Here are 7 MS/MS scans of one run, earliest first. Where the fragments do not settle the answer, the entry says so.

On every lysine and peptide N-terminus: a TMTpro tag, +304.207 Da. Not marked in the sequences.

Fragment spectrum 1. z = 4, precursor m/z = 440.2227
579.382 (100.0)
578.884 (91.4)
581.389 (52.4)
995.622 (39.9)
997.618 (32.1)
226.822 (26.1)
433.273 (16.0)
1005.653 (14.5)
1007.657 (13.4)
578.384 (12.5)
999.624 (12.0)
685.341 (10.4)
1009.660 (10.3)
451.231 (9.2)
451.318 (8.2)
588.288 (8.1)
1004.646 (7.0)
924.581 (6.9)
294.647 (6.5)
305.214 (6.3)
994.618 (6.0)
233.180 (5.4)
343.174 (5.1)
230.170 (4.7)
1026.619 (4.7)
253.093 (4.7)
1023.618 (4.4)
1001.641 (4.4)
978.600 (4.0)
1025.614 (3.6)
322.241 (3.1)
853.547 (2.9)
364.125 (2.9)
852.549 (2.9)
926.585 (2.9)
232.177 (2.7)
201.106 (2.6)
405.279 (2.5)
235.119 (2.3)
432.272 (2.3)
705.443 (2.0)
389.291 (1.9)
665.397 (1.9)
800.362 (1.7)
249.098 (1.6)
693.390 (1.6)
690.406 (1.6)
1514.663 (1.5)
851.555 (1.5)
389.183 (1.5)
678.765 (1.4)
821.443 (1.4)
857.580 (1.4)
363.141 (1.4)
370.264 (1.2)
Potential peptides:
  QPYQHDPHFER: 90%
Formula: C73[13C]7H113N21[15N]2O22 | Monoisotopic mass: 1756.8606 Da | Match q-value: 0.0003 | Order taken from the database: P2-Y3, F9-R11
Peak labels:
294.65 y4++
305.21 tag ion
343.17 y5++
405.28 a1+
433.27 b1+
451.23 y3+
588.29 y4+
665.40 a3+
685.34 y5+
693.39 b3+
800.36 y6+
821.44 b4+

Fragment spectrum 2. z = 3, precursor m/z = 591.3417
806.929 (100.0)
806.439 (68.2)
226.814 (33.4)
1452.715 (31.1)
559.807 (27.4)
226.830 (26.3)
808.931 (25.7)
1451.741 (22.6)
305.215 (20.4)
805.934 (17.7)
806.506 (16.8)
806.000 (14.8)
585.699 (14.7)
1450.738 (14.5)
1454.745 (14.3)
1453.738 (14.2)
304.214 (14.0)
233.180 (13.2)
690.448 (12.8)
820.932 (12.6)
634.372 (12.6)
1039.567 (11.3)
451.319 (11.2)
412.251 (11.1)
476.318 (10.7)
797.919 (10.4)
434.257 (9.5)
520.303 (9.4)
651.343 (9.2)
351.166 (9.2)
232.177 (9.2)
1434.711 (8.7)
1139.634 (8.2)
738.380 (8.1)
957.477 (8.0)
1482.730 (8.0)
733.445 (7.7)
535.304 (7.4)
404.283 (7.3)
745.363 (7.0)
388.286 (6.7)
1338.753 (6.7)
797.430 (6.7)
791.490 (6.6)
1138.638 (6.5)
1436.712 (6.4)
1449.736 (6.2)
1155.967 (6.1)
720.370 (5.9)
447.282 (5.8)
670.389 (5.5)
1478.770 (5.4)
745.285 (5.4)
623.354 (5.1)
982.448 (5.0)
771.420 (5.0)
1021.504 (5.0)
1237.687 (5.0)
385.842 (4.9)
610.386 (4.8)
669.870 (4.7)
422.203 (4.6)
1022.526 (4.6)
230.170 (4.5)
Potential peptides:
  ETVVSESEKR: 90%
Formula: C63[13C]14H132N16[15N]4O26 | Monoisotopic mass: 1770.9973 Da | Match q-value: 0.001 | Order taken from the database: S5-E6, S7-E8, K9-R10
Peak labels:
304.21 y2++
305.22 tag ion
412.25 y4++
434.26 b1+
535.30 b2+
634.37 b3+
733.45 b4+
1039.57 y6+
1138.64 y7+
1139.63 y7+ isotope
1338.75 y9+

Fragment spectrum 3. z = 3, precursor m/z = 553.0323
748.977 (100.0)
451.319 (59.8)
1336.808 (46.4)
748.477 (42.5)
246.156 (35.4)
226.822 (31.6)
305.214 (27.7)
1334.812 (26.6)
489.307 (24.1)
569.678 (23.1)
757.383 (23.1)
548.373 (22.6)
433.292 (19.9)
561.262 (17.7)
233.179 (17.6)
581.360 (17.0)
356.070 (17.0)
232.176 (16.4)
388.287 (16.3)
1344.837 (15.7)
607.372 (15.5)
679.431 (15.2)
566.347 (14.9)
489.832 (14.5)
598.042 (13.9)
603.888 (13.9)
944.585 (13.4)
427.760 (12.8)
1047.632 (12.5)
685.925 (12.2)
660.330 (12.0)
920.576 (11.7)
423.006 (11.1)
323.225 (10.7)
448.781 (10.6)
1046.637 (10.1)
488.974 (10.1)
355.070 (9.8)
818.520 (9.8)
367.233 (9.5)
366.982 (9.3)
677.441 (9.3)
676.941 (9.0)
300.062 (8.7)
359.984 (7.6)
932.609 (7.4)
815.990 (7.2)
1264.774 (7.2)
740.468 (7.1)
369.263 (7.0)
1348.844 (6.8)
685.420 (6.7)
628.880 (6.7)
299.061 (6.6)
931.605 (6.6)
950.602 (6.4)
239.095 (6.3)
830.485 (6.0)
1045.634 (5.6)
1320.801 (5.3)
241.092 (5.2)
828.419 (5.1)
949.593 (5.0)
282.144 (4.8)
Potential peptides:
  KGALLDK: 75%
  KGAIIDK: 20%
Peak labels (top candidate):
305.21 tag ion
369.26 b1++
433.29 b3++
451.32 y1+
489.83 b4++
566.35 y2+
603.89 b6++
679.43 y3+
920.58 y6+

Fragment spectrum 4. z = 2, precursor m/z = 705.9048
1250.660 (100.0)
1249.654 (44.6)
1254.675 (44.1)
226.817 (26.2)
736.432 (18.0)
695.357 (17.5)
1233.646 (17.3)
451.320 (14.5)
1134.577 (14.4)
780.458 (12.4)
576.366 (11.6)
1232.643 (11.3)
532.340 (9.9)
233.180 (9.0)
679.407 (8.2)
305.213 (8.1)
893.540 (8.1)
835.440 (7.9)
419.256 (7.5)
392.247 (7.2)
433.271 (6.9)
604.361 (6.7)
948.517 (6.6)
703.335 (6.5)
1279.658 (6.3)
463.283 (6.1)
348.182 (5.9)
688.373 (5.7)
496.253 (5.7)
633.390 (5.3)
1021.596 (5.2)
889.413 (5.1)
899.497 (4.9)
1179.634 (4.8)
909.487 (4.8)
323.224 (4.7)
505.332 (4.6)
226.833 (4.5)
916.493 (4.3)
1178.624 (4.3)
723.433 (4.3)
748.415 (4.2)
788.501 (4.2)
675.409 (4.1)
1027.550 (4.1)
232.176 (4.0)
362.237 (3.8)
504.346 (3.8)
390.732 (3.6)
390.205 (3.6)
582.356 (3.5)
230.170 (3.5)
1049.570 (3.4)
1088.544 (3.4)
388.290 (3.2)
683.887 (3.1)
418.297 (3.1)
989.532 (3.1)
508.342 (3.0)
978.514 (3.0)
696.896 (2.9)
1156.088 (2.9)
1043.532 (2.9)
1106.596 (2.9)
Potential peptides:
  GTLFGLQTGGR: 90%
Formula: C56[13C]7H104N16[15N]2O18 | Monoisotopic mass: 1409.7952 Da | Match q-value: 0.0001 | Order taken from the database: T8-R11
Peak labels:
305.21 tag ion
362.24 b1+
390.21 y4+
463.28 b2+
576.37 b3+
688.37 y7+
696.90 precursor-H2O++
723.43 b4+
780.46 b5+
835.44 y8+
893.54 b6+
948.52 y9+
1021.60 b7+
1049.57 y10+

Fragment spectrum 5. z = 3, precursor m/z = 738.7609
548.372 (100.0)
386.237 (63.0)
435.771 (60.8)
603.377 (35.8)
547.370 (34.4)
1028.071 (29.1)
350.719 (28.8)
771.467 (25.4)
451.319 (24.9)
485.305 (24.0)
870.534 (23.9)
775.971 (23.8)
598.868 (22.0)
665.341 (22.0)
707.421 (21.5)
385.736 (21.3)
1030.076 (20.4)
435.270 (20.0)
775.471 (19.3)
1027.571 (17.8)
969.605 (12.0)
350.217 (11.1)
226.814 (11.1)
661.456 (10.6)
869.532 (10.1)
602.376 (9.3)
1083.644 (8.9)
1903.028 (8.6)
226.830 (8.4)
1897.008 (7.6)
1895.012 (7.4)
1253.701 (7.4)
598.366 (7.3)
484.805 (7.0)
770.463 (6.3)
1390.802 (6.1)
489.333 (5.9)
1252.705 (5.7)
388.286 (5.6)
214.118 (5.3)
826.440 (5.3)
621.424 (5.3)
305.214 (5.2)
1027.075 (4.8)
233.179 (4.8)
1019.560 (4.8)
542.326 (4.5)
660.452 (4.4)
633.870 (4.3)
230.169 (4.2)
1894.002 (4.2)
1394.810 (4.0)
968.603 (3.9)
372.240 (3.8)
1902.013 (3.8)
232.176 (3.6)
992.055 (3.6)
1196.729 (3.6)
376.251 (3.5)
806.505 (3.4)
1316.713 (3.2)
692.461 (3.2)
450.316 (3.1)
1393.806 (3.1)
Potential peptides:
  SASDIRDVFINAGIK: 90%
Formula: C86[13C]14H166N22[15N]4O29 | Monoisotopic mass: 2213.2665 Da | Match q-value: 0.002 | Order taken from the database: S1-D4, I5-I10, G13-I14
Peak labels:
305.21 tag ion
451.32 y1+
621.42 y3+
665.34 b4+
692.46 y4+
775.47 y11++
775.97 y11++ isotope
806.51 y5+

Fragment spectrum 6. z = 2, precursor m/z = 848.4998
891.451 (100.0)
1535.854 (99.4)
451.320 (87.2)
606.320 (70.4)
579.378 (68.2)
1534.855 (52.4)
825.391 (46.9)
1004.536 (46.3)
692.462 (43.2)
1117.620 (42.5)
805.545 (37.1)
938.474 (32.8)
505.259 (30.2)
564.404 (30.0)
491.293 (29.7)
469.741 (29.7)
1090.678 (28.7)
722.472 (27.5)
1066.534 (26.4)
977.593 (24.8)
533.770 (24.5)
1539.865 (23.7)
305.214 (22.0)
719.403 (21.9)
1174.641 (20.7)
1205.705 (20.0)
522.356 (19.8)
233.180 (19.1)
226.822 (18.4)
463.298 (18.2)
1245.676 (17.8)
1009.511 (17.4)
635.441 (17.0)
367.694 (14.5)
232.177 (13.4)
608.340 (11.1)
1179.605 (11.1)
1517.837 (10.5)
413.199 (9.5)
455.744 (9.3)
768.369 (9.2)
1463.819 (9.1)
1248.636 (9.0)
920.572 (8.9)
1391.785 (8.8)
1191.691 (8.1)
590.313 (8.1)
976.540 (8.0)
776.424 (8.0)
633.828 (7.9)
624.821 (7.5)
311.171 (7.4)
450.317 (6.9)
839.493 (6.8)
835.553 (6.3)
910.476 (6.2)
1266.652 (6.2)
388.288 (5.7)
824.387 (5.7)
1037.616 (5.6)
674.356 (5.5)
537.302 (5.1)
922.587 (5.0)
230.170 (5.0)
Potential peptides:
  WDLGDILGAK: 99%
Formula: C66[13C]14H128N14[15N]4O21 | Monoisotopic mass: 1694.9853 Da | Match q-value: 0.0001 | Order taken from the database: none
Peak labels:
305.21 tag ion
451.32 y1+
463.30 a1+
491.29 b1+
522.36 y2+
579.38 y3+
606.32 b2+
692.46 y4+
719.40 b3+
776.42 b4+
805.55 y5+
839.49 precursor-H2O++
891.45 b5+
920.57 y6+
976.54 a6+
977.59 y7+
1004.54 b6+
1090.68 y8+
1117.62 b7+
1174.64 b8+
1205.71 y9+
1245.68 b9+

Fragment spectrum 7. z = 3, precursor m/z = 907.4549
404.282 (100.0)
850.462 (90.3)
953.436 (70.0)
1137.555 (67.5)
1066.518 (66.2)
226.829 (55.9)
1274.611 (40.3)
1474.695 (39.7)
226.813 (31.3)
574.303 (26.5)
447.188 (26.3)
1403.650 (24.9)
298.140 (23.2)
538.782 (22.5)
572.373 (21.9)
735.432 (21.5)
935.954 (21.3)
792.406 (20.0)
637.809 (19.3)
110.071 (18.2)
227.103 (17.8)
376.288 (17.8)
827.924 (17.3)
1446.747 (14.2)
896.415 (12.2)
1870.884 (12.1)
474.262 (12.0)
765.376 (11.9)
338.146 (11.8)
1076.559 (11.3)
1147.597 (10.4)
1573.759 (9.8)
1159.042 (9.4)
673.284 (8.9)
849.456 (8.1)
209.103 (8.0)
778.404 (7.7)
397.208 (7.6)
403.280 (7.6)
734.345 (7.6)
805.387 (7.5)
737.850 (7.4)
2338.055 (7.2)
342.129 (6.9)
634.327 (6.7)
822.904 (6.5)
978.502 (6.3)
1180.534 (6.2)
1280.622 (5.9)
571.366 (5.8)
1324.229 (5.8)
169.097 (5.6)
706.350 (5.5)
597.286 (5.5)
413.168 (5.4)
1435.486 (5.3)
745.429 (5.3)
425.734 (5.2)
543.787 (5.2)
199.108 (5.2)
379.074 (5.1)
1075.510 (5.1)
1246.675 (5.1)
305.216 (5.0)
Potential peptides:
  VPAYDPEAVAEHAIGMMMTLNR: 99%
Formula: C112[13C]7H191N29[15N]2O35S3 | Monoisotopic mass: 2719.3457 Da | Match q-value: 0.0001 | Order taken from the database: P2-A3, P6-E7, M18-R22
Peak labels:
110.07 immonium H
169.10 internal PA
199.11 internal PE-CO
209.10 internal HA
227.10 internal PE
298.14 internal PEA
305.22 tag ion
338.15 internal AEH
342.13 internal DPE
376.29 a1+
397.21 internal PEAV
404.28 b1+
413.17 internal DPEA
447.19 internal PAYD
572.37 b3+
597.29 internal PEAVAE
634.33 y5+
637.81 y11++
673.28 internal PAYDPE
735.43 b4+
737.85 y13++
765.38 y6+
792.41 b12++
822.90 y15++
827.92 b13++
850.46 b5+
896.42 y7+
935.95 y17++
953.44 y8+
978.50 b16++
1066.52 y9+
1076.56 b7+
1137.56 y10+
1147.60 b8+
1159.04 y21++
1246.68 b9+
1274.61 y11+
1403.65 y12+
1446.75 b11+
1474.70 y13+
1573.76 y14+
1870.88 y17+

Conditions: Proteins were cut into peptides with trypsin. The measurements were made on Orbitrap Fusion Lumos.